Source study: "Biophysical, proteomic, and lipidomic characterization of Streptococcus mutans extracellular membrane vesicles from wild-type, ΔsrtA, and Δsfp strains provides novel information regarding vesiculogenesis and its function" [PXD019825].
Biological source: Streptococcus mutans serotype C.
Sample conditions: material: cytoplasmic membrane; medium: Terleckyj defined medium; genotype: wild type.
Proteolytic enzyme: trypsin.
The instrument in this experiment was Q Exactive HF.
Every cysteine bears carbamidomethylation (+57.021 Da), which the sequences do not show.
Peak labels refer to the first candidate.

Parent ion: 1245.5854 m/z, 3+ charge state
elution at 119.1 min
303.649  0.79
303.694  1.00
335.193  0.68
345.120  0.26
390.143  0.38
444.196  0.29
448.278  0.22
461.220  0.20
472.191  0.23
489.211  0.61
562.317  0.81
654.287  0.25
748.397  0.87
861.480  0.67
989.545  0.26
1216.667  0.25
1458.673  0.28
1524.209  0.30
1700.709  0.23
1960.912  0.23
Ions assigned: y3 335.193; y4 448.278; y5 562.317; y6 748.397; y7 861.480; y8 989.545; y10 1216.667; b4 390.143; b5 489.211; b5-NH3 472.191; a5 461.220
ID: SMGNVSIMLNNQWYHYSQSYDQVQLWNLTSK (good, 90%)
Modified residues: none; Elemental formula: C166H244N44O51S2; Monoisotopic mass: 3733.7294 Da; Organism: Streptococcus mutans; Precursor neutral mass: 3733.734 Da; Order taken from the database: S1-N4, S6-D21, Q22-V23, T29-K31